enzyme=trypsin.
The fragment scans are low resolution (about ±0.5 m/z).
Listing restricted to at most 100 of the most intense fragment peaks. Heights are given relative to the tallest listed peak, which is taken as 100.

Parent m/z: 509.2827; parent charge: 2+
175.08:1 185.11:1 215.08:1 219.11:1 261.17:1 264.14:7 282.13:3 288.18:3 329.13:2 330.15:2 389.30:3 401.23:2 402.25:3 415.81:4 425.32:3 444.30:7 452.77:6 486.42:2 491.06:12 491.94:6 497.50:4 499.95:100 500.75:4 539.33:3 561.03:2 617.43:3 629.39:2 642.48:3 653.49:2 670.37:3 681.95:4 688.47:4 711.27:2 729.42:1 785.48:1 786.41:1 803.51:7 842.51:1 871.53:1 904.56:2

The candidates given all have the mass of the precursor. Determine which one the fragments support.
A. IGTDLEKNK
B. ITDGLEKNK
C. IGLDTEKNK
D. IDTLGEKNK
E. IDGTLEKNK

ITDGLEKNK, labeled B.

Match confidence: very high, 99%
Peak assignments: 389.30 (y3), 402.25 (y7++), 452.77 (y8++), 499.95 (precursor-H2O++), 629.39 (b6), 670.37 (y6-H2O), 688.47 (y6), 803.51 (y7), 871.53 (b8)